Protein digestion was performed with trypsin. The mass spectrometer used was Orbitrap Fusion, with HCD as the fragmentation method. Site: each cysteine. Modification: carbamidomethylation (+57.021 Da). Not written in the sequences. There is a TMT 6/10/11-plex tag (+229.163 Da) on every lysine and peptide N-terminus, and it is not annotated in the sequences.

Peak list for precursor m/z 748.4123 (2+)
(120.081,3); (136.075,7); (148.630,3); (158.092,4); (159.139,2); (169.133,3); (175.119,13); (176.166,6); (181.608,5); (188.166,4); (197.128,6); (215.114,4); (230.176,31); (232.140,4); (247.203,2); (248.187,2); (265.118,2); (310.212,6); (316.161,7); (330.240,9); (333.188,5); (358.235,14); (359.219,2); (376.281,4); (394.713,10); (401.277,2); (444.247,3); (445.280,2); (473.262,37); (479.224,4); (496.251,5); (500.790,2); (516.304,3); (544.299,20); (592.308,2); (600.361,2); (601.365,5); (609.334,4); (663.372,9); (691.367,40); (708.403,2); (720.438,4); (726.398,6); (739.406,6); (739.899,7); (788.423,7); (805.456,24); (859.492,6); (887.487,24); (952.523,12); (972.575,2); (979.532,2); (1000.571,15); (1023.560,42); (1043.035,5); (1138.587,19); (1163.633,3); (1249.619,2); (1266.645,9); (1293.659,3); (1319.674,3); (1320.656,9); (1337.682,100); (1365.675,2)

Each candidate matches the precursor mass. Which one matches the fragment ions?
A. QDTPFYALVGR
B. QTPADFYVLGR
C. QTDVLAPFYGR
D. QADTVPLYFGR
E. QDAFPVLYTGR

Answer: E

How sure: 99%
Annotation: 1023.560 y(9) | 691.367 b(4) | 805.456 y(7) | 887.487 b(6) | 1138.587 y(10) | 1000.571 b(7) | 175.119 y(1) | 952.523 y(8) | 739.899 precursor-NH3²⁺ | 136.075 immonium Y | 316.161 y(3)-NH3 | 310.212 int PVL | 197.128 int PV | 859.492 a(6) | 739.406 precursor-H2O²⁺ | 496.251 y(4) | 333.188 y(3) | 232.140 y(2) | 479.224 y(4)-NH3 | 215.114 y(2)-NH3 | 158.092 y(1)-NH3 | 609.334 y(5) | 1163.633 b(8) | 120.081 immonium F | 169.133 int PV-CO | 972.575 a(7) | 592.308 y(5)-NH3 | 708.403 y(6) | 265.118 int YT